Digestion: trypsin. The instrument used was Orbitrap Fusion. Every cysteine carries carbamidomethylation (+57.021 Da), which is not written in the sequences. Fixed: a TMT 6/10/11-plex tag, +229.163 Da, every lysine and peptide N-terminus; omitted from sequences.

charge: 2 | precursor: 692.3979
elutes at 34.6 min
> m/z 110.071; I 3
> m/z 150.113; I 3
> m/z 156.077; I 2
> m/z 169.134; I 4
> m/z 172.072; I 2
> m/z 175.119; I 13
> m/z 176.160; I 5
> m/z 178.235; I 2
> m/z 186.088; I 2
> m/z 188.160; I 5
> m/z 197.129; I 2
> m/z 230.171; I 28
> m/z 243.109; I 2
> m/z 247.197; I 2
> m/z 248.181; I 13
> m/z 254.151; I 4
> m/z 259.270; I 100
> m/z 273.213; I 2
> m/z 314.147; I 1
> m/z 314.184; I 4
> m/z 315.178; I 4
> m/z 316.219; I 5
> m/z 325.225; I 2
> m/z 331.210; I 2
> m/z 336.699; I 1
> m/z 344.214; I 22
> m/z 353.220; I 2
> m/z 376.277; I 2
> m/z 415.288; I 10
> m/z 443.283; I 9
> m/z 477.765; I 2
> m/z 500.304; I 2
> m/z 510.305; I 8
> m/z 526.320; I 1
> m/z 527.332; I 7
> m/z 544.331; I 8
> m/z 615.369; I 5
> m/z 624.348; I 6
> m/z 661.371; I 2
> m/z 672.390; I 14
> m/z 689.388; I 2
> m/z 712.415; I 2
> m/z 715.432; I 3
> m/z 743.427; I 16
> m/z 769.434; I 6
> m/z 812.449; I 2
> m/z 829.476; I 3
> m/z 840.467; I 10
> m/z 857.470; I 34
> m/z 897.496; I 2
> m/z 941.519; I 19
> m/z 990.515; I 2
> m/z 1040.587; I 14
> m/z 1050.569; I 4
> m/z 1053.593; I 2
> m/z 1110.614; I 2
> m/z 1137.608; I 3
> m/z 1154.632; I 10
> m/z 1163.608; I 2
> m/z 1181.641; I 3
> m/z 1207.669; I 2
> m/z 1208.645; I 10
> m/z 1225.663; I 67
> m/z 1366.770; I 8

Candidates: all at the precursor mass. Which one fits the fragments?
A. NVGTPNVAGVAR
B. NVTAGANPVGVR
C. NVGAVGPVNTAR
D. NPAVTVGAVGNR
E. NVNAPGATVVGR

Choice B, NVTAGANPVGVR.

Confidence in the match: high
Peaks accounted for:
m/z 175.119: y1
m/z 331.210: y3
m/z 527.332: y5
m/z 712.415: y7
m/z 769.434: y8
m/z 840.467: y9
m/z 941.519: y10
m/z 1040.587: y11
m/z 344.214: b1
m/z 443.283: b2
m/z 544.331: b3
m/z 615.369: b4
m/z 672.390: b5
m/z 743.427: b6
m/z 857.470: b7
m/z 1053.593: b9
m/z 1110.614: b10
m/z 314.184: y3-17
m/z 510.305: y5-17
m/z 624.348: y6-17
m/z 526.320: b3-18
m/z 316.219: a1
m/z 415.288: a2
m/z 715.432: a6
m/z 829.476: a7
m/z 169.134: int(PV-28)
m/z 186.088: int(AN)
m/z 197.129: int(PV)
m/z 243.109: int(GAN)
m/z 254.151: int(PVG)
m/z 314.147: int(AGAN)
m/z 353.220: int(PVGV)
m/z 230.171: cleaved tag